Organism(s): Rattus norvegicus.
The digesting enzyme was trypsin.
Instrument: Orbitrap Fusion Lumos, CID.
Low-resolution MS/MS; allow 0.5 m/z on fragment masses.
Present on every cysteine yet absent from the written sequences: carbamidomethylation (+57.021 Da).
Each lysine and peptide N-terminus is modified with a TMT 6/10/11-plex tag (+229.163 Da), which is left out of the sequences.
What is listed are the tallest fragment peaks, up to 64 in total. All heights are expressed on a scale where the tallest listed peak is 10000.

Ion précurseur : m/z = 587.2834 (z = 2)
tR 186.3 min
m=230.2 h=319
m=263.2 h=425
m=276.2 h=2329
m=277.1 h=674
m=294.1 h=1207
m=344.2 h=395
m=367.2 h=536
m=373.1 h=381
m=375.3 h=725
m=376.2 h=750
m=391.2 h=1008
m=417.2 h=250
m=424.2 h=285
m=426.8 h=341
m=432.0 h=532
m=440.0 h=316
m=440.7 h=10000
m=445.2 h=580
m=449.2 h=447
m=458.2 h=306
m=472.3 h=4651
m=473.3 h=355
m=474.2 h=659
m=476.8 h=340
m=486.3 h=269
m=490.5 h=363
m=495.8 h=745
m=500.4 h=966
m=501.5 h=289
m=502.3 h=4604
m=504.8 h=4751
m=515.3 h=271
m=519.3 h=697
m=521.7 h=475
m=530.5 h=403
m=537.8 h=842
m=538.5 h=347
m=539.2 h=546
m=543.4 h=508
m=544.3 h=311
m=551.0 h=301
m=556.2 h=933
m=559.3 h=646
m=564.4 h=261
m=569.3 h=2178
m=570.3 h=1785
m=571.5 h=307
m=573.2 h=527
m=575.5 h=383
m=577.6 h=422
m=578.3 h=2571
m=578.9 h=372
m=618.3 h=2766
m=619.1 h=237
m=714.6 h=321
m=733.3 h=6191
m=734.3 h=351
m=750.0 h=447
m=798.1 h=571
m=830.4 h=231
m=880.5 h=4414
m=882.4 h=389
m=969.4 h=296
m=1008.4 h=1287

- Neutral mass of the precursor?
  It is 1172.552 Da, since (m/z − 1.00728) × 2 gives that value.

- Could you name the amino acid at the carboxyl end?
  F, that is, phenylalanine.

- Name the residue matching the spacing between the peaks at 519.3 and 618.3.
  The interval measures 99.0 and matches valine (V), residue mass 99.1.

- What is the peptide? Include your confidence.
  DSSVDFQF
Probability: 99%

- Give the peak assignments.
  b5+ 733.3; b6+ 880.5; b4+ 618.3; precursor-H2O++ 578.3; y2-H2O+ 276.2; b7+ 1008.4; y2+ 294.1; y4+ 556.2; b3+ 519.3; y4-NH3+ 539.2; b5+ 13C 734.3; y3-NH3+ 424.2; b4+ 13C 619.1

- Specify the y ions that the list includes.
  y2 and y4.

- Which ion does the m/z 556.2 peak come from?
  That's y4+ at m/z 556.2, in other words the last 4 residues (DFQF), charge 1+.

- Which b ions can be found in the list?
  b3, b4, b5, b6 and b7.

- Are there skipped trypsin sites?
  No.